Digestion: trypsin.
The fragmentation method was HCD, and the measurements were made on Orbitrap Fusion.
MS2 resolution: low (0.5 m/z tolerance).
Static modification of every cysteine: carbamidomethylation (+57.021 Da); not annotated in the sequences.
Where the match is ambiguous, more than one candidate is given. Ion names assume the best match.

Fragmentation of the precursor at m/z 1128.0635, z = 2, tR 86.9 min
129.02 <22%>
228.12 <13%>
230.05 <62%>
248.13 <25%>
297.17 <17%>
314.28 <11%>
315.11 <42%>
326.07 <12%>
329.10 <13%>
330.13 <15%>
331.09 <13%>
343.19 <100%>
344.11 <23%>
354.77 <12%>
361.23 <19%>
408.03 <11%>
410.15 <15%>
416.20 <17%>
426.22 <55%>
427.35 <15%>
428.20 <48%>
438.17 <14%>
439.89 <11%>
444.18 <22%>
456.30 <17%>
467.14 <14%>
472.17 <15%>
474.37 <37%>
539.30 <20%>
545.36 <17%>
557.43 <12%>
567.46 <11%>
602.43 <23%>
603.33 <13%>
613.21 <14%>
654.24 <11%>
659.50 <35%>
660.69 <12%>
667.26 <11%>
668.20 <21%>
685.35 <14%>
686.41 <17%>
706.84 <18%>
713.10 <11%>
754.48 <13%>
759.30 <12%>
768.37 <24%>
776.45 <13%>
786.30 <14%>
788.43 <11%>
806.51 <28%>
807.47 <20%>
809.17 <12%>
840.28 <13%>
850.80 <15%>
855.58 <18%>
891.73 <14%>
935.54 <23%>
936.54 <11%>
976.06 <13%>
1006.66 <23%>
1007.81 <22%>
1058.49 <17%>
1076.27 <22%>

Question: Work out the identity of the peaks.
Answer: 248.13 -> y2 +TK, 361.23 -> y3 +L, 474.37 -> y4 +L, 545.36 -> y5 +A, 602.43 -> y6 +G, 659.50 -> y7 +G, 806.51 -> y8 +F, 935.54 -> y9 +E, 1006.66 -> y10 +A, 706.84 -> y14++, 343.19 -> b4, 456.30 -> b5 +I, 557.43 -> b6 +T, 685.35 -> b7 +Q, 438.17 -> b5-H2O, 539.30 -> b6-H2O, 768.37 -> b8-H2O, 315.11 -> a4, 428.20 -> a5, 786.30 -> b8 or y16++, 660.69 -> y7 isotope, 936.54 -> y9 isotope

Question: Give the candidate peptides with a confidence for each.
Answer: IDGGITQTGDGAYAEFGGALLTK
Match probability: 99%

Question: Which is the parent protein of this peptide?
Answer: SufD family Fe-S cluster assembly protein (HKX05_17330, A0A7Y7UQR1, Sphingomonas sanguinis), residues 192 to 214; it is shared, with other genes numbering 3.

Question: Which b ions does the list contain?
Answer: b4, b5, b6 and b7.